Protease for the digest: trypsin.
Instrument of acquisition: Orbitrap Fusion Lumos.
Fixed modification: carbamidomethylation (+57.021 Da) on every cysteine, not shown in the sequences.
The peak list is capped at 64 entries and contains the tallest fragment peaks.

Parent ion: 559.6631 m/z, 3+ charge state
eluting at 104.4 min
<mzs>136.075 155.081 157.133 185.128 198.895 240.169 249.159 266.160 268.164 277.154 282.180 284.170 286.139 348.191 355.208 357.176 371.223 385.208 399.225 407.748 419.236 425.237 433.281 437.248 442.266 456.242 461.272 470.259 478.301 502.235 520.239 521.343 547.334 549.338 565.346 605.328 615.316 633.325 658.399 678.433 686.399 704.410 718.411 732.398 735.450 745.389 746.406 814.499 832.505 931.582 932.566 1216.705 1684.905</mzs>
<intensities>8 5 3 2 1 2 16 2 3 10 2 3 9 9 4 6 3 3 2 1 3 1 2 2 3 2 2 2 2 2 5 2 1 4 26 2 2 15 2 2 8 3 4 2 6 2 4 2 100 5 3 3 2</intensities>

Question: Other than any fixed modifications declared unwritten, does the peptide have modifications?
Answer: None to report.

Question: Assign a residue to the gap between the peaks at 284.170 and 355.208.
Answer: The residue matching the gap of 71.038 is alanine (A), residue mass 71.037.

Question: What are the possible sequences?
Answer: IYAIGDIVPGLPLAHK
Reliability: 0.99

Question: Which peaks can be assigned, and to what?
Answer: 284.17 y2+ | 355.21 y3+ | 565.35 y5+ | 678.43 y6+ | 735.45 y7+ | 832.51 y8+ | 931.58 y9+ | 1216.71 y12+ | 277.15 b2+ | 348.19 b3+ | 461.27 b4+ | 633.33 b6+ | 746.41 b7+ | 266.16 y2-H2O+ | 615.32 b6-H2O+ | 249.16 a2+ | 433.28 a4+ | 605.33 a6+ | 718.41 a7+ | 155.08 int(PG) | 157.13 int(AI-CO) | 185.13 int(AI) | 268.16 int(PGL) | 282.18 int(PLA) | 286.14 int(IGD) | 357.18 int(AIGD) | 385.21 int(GDIV) | 399.23 int(IGDI) | 425.24 int(DIVP) | 478.30 int(PGLPL) | 549.34 int(PGLPLA) | 136.08 imm Y